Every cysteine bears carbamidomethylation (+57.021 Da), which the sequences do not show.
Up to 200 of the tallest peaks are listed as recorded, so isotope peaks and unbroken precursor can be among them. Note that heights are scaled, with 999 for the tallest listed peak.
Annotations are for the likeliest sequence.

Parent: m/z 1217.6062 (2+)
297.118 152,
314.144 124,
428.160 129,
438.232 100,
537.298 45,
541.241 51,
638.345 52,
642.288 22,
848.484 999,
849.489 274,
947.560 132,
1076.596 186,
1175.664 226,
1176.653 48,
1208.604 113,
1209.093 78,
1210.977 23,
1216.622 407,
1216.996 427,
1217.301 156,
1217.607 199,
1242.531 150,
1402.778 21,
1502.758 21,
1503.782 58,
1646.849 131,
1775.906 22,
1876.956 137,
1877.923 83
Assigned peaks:
  297.118 b3-NH3
  314.144 b3
  428.160 b4-NH3
  438.232 y3
  537.298 y4
  541.241 b5-NH3
  638.345 y5
  642.288 b6-NH3
  848.484 y7
  849.489 y7 isotope
  947.560 y8
  1076.596 y9
  1175.664 y10
  1208.604 precursor-H2O²⁺
  1217.607 precursor²⁺
  1242.531 b11-NH3
  1402.778 y12
  1646.849 y14
  1775.906 y15
  1876.956 y16
Shortlist:
1) QGQMLTEDENIVEVPLTVQYK - confident, 99%
Modified residues: none
Monoisotopic mass: 2433.2097 Da
Mass error: -4.9 ppm
Share of listed intensity explained: 72%
Bond coverage: 12 of 20
Protein match: Protein HflK (hflK, Q88DD5)
Measured neutral mass: 2433.198 Da

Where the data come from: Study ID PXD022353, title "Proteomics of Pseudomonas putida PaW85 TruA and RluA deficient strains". This one is from Pseudomonas putida KT2440. Sample details: strain: PaW85 (KT2440 isogenic); material: whole cells; genotype: rluA deletion; medium: M9 glucose + casamino acids; time: mid-log phase. The proteins underwent trypsin digestion. MS used: LTQ Orbitrap XL.